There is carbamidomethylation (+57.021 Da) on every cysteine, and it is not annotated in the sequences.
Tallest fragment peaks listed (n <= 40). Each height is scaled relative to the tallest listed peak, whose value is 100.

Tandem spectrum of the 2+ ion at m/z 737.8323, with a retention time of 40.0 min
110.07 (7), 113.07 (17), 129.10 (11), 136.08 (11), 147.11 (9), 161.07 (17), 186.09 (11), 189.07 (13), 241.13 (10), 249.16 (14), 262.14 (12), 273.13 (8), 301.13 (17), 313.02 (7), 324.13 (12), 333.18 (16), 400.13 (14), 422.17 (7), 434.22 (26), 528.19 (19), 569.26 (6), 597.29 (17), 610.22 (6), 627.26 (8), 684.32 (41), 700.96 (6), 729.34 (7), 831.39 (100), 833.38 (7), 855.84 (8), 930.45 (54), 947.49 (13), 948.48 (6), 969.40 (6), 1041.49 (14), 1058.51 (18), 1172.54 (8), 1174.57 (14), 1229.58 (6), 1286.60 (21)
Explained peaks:
147.11 → y1
262.14 → y2
333.18 → y3
434.22 → y4
597.29 → y5
684.32 → y6
831.39 → y7
930.45 → y8
1058.51 → y9
1229.58 → y11
1286.60 → y12
189.07 → b2
129.10 → y1-H2O
1041.49 → y9-NH3
400.13 → b5-NH3
528.19 → b6-NH3
627.26 → b7-NH3
161.07 → a2
136.08 → Imm-Y
Suggested sequence: GMGGNQVFSYTAN(+0.98)K [99%]
PTMs: deamidation on N13 | Molecular formula: C63H95N17O22S | Calculated mass: 1473.6558 Da | Precursor mass error: -3.9 ppm | Residues the ladder does not order: G1-M2, G4-N5

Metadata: Species sampled: Homo sapiens. Dissociation method: HCD.